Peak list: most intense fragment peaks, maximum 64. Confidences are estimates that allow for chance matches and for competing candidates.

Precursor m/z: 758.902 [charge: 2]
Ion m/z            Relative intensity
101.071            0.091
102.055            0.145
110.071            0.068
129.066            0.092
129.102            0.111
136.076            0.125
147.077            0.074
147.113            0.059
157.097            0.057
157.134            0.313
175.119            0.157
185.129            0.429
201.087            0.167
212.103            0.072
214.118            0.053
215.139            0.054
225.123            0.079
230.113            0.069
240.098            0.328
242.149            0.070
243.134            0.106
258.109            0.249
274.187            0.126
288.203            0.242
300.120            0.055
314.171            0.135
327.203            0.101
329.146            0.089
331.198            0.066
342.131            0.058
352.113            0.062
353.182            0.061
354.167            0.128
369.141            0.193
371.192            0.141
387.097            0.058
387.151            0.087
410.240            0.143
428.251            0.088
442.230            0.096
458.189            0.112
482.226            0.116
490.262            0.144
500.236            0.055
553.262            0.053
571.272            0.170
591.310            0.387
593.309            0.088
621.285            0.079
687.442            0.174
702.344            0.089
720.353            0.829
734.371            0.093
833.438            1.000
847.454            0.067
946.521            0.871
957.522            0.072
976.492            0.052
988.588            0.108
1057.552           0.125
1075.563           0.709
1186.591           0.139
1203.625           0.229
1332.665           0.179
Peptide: LAEQELIETSERV
Probability: 0.99
Order not shown by the fragments: L1-A2, S10-E11, R12-V13
Interpreted peaks: {"imm(Q)": 101.071, "imm(E)": 102.055, "a2": 157.134, "b2": 185.129, "internal AE": 201.087, "internal EL-CO": 215.139, "internal EL-H2O": 225.123, "internal EQ-CO": 230.113, "internal EQ-H2O": 240.098, "internal EL": 243.134, "internal EQ": 258.109, "y2": 274.187, "b3": 314.171, "internal AEQ": 329.146, "internal QEL-H2O": 353.182, "internal EQE-H2O": 369.141, "internal QEL": 371.192, "internal EQE": 387.151, "b4": 442.230, "internal AEQE": 458.189, "y4": 490.262, "internal EQEL": 500.236, "b5-H2O": 553.262, "b5": 571.272, "y5": 591.310, "y10-H2O²⁺": 593.309, "y6": 720.353, "y7": 833.438, "y8": 946.521, "y9-H2O": 1057.552, "y9": 1075.563, "y10-NH3": 1186.591, "y10": 1203.625, "y11": 1332.665}

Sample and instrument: Taxon: Homo sapiens. For these spectra the fragmentation method was HCD.